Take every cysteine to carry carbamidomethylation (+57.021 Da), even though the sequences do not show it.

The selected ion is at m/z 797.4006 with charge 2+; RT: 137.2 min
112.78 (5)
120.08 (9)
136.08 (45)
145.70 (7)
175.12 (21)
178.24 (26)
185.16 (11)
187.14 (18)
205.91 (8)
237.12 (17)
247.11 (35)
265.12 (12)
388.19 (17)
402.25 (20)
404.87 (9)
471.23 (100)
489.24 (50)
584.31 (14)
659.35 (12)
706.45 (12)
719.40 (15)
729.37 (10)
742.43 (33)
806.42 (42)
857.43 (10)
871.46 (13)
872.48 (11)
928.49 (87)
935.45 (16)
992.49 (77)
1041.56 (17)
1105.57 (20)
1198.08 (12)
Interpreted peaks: 175.12 [y1 +R] | 402.25 [y3 +NL] | 719.40 [y6 +AM[Oxidation]V] | 806.42 [y7 +S] | 935.45 [y8 +E] | 992.49 [y9 +G] | 1105.57 [y10 +L] | 388.19 [b3 +[Gln->pyro-Glu]-QIY] | 489.24 [b4 +T] | 659.35 [b6 +LG] | 742.43 [y7-CH4SO] | 871.46 [y8-CH4SO] | 928.49 [y9-CH4SO] | 471.23 [b4-H2O] | 584.31 [b5-H2O] | 237.12 [int YT-CO] | 247.11 [int YT-H2O] | 265.12 [int YT] | 136.08 [imm. Y]
Best match: [Gln->pyro-Glu]-QIYTLGESAM[Oxidation]VNLR
Confidence: 99%
Not ruled out: none
Modified residues: cyclisation to pyroglutamate on the N-terminus and oxidation on M10
Molecular formula: C69H112N18O23S
Monoisotopic mass: 1592.7868 Da
Mass error: -0.1 ppm
Intensity explained: 80%
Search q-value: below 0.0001
Protein match: E1 ubiquitin-activating enzyme (uba-1, Q27481)
Measured neutral mass: 1592.787 Da
Order not shown by the fragments: Q1-Y3, A9-V11, N12-L13

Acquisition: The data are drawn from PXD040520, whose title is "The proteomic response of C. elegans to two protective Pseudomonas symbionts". Taxonomy: Caenorhabditis elegans. Sample details: material: whole body; genotype: wild type; treatment: Pseudomonas lurida MYb11; time: 12 h post L4 (young adult); medium: peptone-free medium plates. Proteins were digested with trypsin. Measured on Orbitrap Fusion Lumos (HCD).